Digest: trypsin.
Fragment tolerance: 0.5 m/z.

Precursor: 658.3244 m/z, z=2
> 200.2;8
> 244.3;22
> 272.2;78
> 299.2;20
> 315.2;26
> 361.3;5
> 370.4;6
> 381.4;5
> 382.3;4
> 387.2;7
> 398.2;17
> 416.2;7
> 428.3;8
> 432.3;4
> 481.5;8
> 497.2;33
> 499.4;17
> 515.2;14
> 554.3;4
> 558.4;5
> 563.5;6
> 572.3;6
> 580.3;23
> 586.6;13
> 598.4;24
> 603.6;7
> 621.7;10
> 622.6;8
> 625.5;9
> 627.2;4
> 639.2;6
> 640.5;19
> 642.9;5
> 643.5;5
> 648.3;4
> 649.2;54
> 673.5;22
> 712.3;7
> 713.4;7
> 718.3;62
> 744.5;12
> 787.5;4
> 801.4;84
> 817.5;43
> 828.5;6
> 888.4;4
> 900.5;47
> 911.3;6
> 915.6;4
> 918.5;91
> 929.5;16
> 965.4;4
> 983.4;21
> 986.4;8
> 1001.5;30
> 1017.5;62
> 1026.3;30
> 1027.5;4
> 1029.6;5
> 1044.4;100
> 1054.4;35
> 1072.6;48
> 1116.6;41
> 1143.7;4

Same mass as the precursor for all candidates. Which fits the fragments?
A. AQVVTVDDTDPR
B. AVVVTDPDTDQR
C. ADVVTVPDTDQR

A = AQVVTVDDTDPR.

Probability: 90%
Assignments:
200.2 → b(2)
272.2 → y(2)
299.2 → b(3)
381.4 → b(4)-NH3
387.2 → y(3)
398.2 → b(4)
499.4 → b(5)
580.3 → b(6)-H2O
598.4 → b(6)
649.2 → prec-H2O²⁺
713.4 → b(7)
718.3 → y(6)
817.5 → y(7)
828.5 → b(8)
918.5 → y(8)
929.5 → b(9)
1017.5 → y(9)
1044.4 → b(10)
1116.6 → y(10)